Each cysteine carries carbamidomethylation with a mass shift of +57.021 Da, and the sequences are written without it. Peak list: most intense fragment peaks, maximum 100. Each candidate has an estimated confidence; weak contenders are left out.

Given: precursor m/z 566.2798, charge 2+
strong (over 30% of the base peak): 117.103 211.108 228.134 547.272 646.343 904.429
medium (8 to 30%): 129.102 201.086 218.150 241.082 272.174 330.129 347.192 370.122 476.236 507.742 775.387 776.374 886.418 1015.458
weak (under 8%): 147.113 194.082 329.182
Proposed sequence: VQEEVAEEAK
Chance of being right: 0.99
Monoisotopic mass: 1130.5455 Da
Error: -0.4 ppm
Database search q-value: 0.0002
Protein: Gamma-synuclein (SNCG, A0A8C0LYY3)
Residues: 114-123
Organism: Canis lupus
Order not shown by the fragments: V1-Q2
Assignments: 129.102 is y1-H2O, 147.113 is y1, 201.086 is int. AE, 211.108 is b2-NH3, 218.150 is y2, 228.134 is b2, 329.182 is a3, 330.129 is int. AEE, 347.192 is y3, 476.236 is y4, 507.742 is y9-H2O++, 547.272 is y5, 646.343 is y6, 775.387 is y7, 886.418 is y8-H2O, 904.429 is y8, 1015.458 is y9-NH3

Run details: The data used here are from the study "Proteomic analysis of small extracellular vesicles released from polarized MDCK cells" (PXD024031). Source organism: Canis lupus familiaris. Recorded for this sample: strain: MDCK; material: small extracellular vesicles (100,000 g pellet) from conditioned medium; medium: culture medium without fetal bovine serum. Proteins were proteolysed with trypsin. Instrument: Q Exactive.